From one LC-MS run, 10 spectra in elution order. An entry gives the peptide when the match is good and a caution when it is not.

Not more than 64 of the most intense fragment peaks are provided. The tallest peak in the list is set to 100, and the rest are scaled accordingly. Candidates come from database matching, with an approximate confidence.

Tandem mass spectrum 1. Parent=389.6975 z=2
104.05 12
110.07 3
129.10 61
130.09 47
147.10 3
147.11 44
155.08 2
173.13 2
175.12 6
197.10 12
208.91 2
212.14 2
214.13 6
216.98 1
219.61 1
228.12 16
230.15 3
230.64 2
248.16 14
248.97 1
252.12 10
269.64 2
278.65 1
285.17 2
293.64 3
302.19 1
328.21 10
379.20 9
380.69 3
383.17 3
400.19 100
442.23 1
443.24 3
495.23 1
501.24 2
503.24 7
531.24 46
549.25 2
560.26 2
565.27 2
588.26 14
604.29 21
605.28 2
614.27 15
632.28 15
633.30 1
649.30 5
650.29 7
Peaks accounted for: 400.19 is b4 | 129.10 is y1-H2O | 130.09 is y1-NH3 | 531.24 is b5 | 147.11 is y1 | 604.29 is a6 | 632.28 is b6 | 614.27 is b6-H2O | 248.16 is y2 | 197.10 is b2-NH3 | 104.05 is Imm-M | 379.20 is y3 | 503.24 is a5 | 214.13 is b2 | 230.15 is y2-H2O | 383.17 is b4-NH3 | 380.69 is parent-H2O^2+ | 285.17 is b3 | 565.27 is y5
Top hit: GRADMTK (very high)
Elemental formula: C30H55N11O11S
Calculated mass: 777.3803 Da
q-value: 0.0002
Order taken from the database: G1-R2

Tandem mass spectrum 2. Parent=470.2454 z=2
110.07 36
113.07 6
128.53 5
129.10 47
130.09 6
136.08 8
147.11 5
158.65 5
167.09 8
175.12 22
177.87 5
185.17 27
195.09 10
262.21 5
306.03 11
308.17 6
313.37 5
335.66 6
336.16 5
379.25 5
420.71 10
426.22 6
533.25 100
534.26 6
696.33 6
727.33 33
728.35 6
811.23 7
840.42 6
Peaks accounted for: 533.25 is y4 | 110.07 is Imm-H | 727.33 is y6 | 185.17 is a2 | 175.12 is y1 | 420.71 is y7^2+ | 195.09 is GH internal | 167.09 is GH-CO internal | 335.66 is y5^2+ | 840.42 is y7 | 308.17 is LGH internal
Top hit: VLGHPC[Carbamidomethyl]TR (high)
Elemental formula: C39H66N14O11S
Calculated mass: 938.4756 Da
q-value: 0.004
Order taken from the database: P5-T7

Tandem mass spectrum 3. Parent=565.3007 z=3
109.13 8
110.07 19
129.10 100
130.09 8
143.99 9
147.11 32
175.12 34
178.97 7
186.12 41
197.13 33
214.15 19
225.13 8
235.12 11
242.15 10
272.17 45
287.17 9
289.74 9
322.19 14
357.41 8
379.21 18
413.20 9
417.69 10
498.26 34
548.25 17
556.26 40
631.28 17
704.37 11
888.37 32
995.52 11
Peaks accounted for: 129.10 is y1-H2O | 186.12 is b2 | 498.26 is y8^2+ | 147.11 is y1 | 110.07 is Imm-H | 704.37 is y12^2+ | 995.52 is y8 | 413.20 is PSLD internal | 287.17 is b3 | 130.09 is y1-NH3
Top hit: GKTPSLDPHQTKEQK (high)
Elemental formula: C72H120N22O25
Calculated mass: 1692.8795 Da
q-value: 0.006
Order taken from the database: G1-K2, P4-D7, P8-Q14

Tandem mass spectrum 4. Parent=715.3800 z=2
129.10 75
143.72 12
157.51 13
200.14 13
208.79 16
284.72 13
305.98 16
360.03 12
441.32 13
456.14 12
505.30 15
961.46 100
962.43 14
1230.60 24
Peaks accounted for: 961.46 is y8 | 129.10 is y1-H2O | 1230.60 is y11 | 505.30 is y4 | 200.14 is b2
Top hit: AKGLVPEDDTKEK (high)
Elemental formula: C61H104N16O23
Calculated mass: 1428.7460 Da
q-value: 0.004
Order taken from the database: A1-K2, G3-V5, P6-D9, T10-K13

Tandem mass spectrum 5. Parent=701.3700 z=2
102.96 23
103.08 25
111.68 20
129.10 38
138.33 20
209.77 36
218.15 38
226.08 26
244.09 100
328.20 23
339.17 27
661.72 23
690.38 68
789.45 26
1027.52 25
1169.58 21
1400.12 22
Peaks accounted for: 244.09 is b2 | 690.38 is y6 | 129.10 is y1-H2O | 218.15 is y2 | 339.17 is b3-H2O | 789.45 is y7 | 226.08 is b2-H2O
Top hit: ENIQQVSQKEAK (high)
Elemental formula: C58H100N18O22
Calculated mass: 1400.7260 Da
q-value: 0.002
Order taken from the database: E1-N2, I3-Q5, S7-E10, A11-K12

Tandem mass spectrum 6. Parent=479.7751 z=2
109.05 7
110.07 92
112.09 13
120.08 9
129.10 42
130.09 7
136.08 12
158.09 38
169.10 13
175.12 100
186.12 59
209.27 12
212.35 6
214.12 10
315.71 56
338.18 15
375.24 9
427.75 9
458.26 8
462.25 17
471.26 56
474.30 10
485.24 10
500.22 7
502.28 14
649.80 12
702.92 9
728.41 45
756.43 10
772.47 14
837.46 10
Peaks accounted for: 175.12 is y1 | 186.12 is a2 | 315.71 is y5^2+ | 471.26 is parent-NH3^2+ | 728.41 is y6-NH3 | 158.09 is y1-NH3 | 112.09 is Imm-R-NH3 | 474.30 is y4 | 485.24 is b4 | 214.12 is b2 | 375.24 is y3
Top hit: NVDRVSIR (high)
Elemental formula: C39H71N15O13
Calculated mass: 957.5356 Da
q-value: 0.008
Order taken from the database: N1-V2, S6-I7

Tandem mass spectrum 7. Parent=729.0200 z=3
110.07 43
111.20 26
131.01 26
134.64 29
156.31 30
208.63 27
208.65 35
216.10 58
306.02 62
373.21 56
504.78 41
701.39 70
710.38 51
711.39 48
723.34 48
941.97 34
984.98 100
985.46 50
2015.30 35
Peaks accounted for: none made
Top hit: no confident match

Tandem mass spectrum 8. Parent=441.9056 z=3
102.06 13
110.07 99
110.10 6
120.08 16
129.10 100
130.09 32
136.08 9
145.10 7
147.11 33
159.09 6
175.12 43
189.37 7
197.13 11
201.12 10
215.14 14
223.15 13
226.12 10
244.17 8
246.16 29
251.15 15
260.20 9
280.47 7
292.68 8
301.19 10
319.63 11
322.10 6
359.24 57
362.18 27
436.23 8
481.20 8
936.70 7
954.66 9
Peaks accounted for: none made
Top hit: not identified

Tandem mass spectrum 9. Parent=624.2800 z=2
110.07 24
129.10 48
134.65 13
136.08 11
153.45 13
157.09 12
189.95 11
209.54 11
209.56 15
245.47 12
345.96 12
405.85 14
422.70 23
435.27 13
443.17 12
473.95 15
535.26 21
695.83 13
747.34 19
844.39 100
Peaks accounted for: 844.39 is y7 | 422.70 is y7^2+ | 535.26 is y4 | 747.34 is y6
Top hit: MGGSAPPDSSWR (high)
Elemental formula: C52H78N16O18S
Calculated mass: 1246.5401 Da
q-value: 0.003
Order taken from the database: M1-A5, P7-D8, S9-R12

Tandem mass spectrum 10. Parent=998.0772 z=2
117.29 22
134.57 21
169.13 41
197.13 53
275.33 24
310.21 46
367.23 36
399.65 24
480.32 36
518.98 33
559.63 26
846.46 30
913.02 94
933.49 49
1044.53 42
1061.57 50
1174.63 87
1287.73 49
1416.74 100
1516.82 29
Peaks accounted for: 1416.74 is y12 | 913.02 is y16^2+ | 1174.63 is y10 | 197.13 is PV internal | 1061.57 is y9 | 1287.73 is y11 | 933.49 is y8 | 310.21 is LPV internal | 1044.53 is y9-NH3 | 169.13 is PV-CO internal | 367.23 is b4 | 480.32 is b5 | 846.46 is y7
Top hit: GLPVLVELLQSETDKVVR (very high)
Elemental formula: C89H155N23O28
Calculated mass: 1994.1412 Da
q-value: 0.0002
Order taken from the database: G1-L2, P3-V4, E12-R18

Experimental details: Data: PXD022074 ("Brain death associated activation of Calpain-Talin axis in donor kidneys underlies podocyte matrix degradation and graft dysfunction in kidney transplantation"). The specimen is from Homo sapiens. Sample conditions: run type: fraction series; material: kidney cortex biopsy, pooled; fraction: gel slice 07. Proteolytic enzyme: trypsin. MS/MS acquired on Q Exactive HF.